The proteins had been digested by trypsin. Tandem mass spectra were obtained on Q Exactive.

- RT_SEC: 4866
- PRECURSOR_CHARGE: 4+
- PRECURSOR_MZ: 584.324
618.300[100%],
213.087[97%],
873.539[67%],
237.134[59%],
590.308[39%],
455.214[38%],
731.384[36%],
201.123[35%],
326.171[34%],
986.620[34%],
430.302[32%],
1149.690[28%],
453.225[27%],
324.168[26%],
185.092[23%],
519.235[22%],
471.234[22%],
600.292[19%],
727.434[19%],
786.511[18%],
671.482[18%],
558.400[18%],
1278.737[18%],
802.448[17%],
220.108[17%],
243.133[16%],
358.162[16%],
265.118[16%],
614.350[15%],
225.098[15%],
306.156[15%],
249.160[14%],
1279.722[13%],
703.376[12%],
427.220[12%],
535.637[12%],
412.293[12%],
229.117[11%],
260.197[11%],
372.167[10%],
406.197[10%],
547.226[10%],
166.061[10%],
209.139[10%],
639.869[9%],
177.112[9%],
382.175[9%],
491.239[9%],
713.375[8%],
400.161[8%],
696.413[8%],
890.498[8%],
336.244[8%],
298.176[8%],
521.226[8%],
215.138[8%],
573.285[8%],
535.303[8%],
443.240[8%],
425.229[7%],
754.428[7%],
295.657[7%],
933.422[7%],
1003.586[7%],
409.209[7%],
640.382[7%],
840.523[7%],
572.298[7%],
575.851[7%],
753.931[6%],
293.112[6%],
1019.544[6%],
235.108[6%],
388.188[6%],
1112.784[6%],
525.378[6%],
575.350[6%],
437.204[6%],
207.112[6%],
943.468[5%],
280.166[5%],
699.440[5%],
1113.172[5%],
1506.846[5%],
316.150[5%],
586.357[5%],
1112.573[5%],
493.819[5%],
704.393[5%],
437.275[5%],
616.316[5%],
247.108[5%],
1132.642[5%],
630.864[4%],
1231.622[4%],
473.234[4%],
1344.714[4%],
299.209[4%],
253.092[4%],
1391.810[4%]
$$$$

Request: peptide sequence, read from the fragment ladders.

The precursor ion (m/z 584.324, charge 4+) has a neutral mass of 2333.267 Da.

y series from the C-terminal end, starting value H2O + H+ (19.018):
y2 260.197: +241.179 = perhaps K + L/I (order unknown)
y4 430.302: +170.105 = perhaps A + V, or G + L/I (order unknown)
y5 558.400: +128.098 = K
y6 671.482: +113.082 = L/I
y7 786.511: +115.029 = D
y8 873.539: +87.028 = S
y9 986.620: +113.081 = L/I
y10 1149.690: +163.070 = Y
y11 1278.737: +129.047 = E
y12 1391.810: +113.073 = L/I
y13 1506.846: +115.036 = D
What remains between the final y ion and the whole peptide (MH+)? 827.43 = an open gap

b ladder from the N-terminus, baseline proton = 1.007:
b2 237.134: +236.127 = perhaps H + V (order unknown)
b3 324.168: +87.034 = S
b4 471.234: +147.066 = F
b5 618.300: +147.066 = F
b6 731.384: +113.084 = L/I
b8 943.468: +212.084 = perhaps D + P (order unknown)

From b 731.384, y 1506.846 and the neutral mass: 97.05 = P

From these steps alone: <236.127>SFFLPDLEYLSDLK<170.105><241.179>. I and L are not distinguished.

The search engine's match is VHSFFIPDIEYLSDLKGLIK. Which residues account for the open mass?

VH weighs 236.127, for the gap of 236.127.
GL weighs 170.106, for the gap of 170.105.
IK weighs 241.179, for the gap of 241.179.
Peptide mass: 2333.267 Da (calculated).

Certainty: 99%
Ion assignments: 185.092: PD-CO internal, 201.123: LS internal, 207.112: SF-CO internal, 209.139: a_2, 213.087: PD internal, 215.138: IE-CO internal, 225.098: HS internal, 229.117: DI internal, 235.108: SF internal, 237.134: b_2, 243.133: IE internal, 260.197: y_2, 265.118: EY-CO internal, 293.112: EY internal, 299.209: LKG internal, 306.156: b_3-H2O, 316.150: LSD internal, 324.168: b_3, 326.171: IPD internal, 336.244: y_6²⁺, 358.162: DIE internal, 372.167: HSF internal, 382.175: SFF internal, 388.188: IEY-H2O internal, 406.197: IEY internal, 412.293: y_4-H2O, 430.302: y_4, 437.275: y_8²⁺, 443.240: a_4, 453.225: b_4-H2O, 455.214: PDIE internal, 471.234: b_4, 493.819: y_9²⁺, 519.235: HSFF internal, 521.226: DIEY internal, 535.303: y_14³⁺, 535.637: y_14³⁺ M+1, 558.400: y_5, 575.350: y_10²⁺, 575.851: y_10²⁺ M+1, 590.308: a_5, 600.292: b_5-H2O, 618.300: b_5, 630.864: y_11-H2O²⁺, 639.869: y_11²⁺, 671.482: y_6, 696.413: y_12²⁺, 713.375: b_6-H2O, 731.384: b_6, 753.931: y_13²⁺, 754.428: y_13²⁺ M+1, 786.511: y_7, 802.448: y_14²⁺, 873.539: y_8, 943.468: b_8, 986.620: y_9, 1149.690: y_10, 1278.737: y_11, 1391.810: y_12, 1506.846: y_13